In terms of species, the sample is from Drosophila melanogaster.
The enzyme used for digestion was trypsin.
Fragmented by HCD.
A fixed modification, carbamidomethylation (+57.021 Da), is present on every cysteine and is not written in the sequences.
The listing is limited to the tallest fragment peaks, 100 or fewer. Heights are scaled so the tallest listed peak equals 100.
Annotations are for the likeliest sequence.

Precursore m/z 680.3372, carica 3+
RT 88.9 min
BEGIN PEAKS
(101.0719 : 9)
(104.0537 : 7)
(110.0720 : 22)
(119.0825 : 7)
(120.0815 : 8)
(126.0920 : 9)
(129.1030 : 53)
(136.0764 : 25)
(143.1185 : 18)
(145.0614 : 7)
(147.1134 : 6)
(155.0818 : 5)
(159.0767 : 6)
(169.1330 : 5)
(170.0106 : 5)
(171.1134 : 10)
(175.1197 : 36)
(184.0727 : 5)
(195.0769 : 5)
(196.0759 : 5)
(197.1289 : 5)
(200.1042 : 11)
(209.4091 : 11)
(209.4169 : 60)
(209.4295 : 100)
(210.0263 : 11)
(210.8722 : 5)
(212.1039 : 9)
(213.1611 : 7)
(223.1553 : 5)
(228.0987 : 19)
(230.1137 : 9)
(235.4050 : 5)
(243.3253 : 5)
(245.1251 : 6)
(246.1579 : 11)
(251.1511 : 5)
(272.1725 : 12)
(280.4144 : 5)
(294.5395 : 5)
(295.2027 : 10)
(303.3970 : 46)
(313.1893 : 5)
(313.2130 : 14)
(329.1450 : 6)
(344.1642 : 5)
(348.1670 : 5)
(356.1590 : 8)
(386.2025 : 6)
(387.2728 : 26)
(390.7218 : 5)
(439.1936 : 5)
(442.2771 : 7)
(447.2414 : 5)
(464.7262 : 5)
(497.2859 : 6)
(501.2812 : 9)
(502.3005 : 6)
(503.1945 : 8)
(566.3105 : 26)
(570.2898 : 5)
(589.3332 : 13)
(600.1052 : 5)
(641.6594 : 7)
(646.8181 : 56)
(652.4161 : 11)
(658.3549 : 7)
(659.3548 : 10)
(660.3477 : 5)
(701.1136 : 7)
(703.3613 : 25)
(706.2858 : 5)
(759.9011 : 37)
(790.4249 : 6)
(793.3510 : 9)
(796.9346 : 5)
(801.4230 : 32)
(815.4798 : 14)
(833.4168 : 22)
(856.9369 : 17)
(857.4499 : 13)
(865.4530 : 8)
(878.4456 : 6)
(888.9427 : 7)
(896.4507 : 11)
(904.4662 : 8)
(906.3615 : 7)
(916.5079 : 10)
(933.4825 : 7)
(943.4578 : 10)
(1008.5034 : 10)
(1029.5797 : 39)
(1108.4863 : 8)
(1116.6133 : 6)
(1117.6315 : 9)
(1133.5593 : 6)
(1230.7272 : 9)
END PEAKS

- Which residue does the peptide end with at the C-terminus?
  Arginine [R].

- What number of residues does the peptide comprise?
  Peptide length = 18 residues.

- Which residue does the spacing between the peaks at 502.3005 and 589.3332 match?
  Spacing 87.0327 -> serine (S), residue mass 87.0320.

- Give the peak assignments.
  175.1197 y(1), 387.2728 y(3), 502.3005 y(4), 589.3332 y(5), 646.8181 y(11)++, 703.3613 y(12)++, 759.9011 y(13)++, 833.4168 y(14)++, 145.0614 b(2), 801.4230 y(14)-CH4SO++, 888.9427 y(15)-NH3++, 228.0987 b(3)-H2O, 356.1590 b(4)-H2O, 503.1945 b(5)-H2O, 570.2898 b(6)-CH4SO, 101.0719 Imm-Q, 104.0537 Imm-M, 136.0764 Imm-Y

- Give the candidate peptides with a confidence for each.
  SGTQM(+15.99)ILPYRGDDSDVIR
Reliability: 99%
Competing matches: none

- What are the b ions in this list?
  b2.

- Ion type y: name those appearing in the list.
  y1, y3, y4, y5, y11, y12, y13 and y14.